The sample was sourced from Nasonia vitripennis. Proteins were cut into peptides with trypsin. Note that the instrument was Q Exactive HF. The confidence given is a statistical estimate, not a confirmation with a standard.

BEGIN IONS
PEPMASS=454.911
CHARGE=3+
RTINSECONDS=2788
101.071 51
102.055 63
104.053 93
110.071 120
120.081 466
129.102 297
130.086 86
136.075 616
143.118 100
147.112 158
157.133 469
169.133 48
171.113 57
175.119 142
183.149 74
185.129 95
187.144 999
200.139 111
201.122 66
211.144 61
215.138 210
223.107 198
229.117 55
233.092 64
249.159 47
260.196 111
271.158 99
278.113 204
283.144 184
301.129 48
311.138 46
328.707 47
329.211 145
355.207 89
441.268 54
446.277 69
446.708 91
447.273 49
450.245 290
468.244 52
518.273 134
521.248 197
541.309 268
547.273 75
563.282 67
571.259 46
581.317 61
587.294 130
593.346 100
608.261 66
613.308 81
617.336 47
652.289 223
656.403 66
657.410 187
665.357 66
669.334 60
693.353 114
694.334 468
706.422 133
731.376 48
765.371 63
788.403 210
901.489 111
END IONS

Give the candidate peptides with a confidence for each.
ALYNLGNVYHAK [0.99]

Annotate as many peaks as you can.
147.112 y1, 355.207 y3, 518.273 y4, 617.336 y5, 731.376 y6, 788.403 y7, 901.489 y8, 185.129 b2, 129.102 y1-18, 130.086 y1-17, 200.139 y2-18, 201.122 y2-17, 157.133 a2, 110.071 imm H, 136.075 imm Y